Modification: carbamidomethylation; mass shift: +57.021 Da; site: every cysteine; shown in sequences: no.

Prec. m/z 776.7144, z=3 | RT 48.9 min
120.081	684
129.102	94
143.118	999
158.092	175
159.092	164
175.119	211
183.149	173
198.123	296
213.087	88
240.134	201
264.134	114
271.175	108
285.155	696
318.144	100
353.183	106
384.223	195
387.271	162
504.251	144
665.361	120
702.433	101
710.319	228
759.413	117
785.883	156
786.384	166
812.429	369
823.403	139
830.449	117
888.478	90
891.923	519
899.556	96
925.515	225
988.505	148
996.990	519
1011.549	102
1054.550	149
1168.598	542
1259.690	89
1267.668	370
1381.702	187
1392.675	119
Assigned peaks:
mz,ion
175.119,y1
710.319,y6
823.403,y7
785.883,y13++
891.923,y15++
996.990,y17++
158.092,y1-NH3
318.144,b3-H2O
120.081,immonium F
159.092,immonium W
786.384,y13++ iso1
Peptide: STFPLPDLELPSWLSNGNYR and a sodium ion in place of a proton (+21.982 Da), position not fixed by the fragments [uncertain, 40%]

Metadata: The analysed material came from Equus caballus. Sample conditions: material: embryo (conceptus). The peptides come from proteins digested with trypsin. For these measurements the instrument was Q Exactive HF and fragmentation was done by HCD.